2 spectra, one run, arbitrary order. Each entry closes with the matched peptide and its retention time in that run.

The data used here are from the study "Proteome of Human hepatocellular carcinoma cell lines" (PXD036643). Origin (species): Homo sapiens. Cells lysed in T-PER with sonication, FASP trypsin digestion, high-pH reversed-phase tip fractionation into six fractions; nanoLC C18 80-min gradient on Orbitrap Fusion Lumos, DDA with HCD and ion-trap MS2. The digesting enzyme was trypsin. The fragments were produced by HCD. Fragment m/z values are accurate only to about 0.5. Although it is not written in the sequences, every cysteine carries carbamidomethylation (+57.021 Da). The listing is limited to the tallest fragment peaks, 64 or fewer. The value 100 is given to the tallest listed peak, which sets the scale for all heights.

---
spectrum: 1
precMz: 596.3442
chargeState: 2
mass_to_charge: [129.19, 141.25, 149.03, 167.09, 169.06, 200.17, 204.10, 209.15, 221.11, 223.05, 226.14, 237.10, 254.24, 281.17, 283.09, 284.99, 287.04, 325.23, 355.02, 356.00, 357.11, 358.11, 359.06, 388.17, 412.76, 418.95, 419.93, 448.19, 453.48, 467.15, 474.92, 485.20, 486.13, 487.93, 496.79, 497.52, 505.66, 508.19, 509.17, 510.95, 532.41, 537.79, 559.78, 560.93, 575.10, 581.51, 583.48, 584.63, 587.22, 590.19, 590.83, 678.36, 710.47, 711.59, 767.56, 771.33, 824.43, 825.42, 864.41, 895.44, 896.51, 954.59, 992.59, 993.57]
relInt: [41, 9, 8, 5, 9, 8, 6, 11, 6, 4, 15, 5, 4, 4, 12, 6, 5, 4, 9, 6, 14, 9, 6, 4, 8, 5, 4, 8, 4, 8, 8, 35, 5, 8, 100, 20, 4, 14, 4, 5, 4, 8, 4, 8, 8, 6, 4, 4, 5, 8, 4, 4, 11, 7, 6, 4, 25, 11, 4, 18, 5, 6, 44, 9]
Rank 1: AKPAGGPKPPSGK
Chance of being right: 0.99
Fragment matches: y11++ 496.79; y11 992.59; y1-H2O 129.19; y5 485.20; y9 824.43; y10 895.44; y7 710.47; y9 isotope 825.42; y11 isotope 993.57; y11-H2O++ 487.93; y9++ 412.76; b2 200.17; y12++ 560.93; y2 204.10; y8 767.56; y10 isotope 896.51; y5 isotope 486.13; y4 388.17
RT (min): 9.4

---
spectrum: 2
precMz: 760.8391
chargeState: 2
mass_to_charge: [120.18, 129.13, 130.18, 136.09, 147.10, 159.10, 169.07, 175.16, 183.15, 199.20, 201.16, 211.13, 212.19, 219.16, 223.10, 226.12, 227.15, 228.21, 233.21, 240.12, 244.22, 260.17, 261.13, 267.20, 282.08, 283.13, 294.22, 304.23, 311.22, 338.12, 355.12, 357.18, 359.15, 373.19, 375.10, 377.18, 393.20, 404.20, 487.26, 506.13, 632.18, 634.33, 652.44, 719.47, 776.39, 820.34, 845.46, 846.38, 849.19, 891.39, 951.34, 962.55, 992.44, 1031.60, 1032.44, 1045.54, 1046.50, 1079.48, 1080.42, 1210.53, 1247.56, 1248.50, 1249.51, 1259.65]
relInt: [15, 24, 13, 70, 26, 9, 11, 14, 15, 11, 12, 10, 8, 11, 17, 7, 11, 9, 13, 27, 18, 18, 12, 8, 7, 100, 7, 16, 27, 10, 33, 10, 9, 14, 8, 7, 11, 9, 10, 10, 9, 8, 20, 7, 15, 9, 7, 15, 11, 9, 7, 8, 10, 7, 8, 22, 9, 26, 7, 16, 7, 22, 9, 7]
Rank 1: FYMSTDCENLLK
Chance of being right: 0.99
Fragment matches: a2 283.13; immonium Y 136.09; y3-H2O 355.12; b2 311.22; y1 147.10; y9 1079.48; y1-H2O 129.13; y2 260.17; y10 1210.53; y6 776.39; y3 373.19; y8 992.44; y4 487.26; y7 891.39; y9 isotope 1080.42
RT (min): 55.9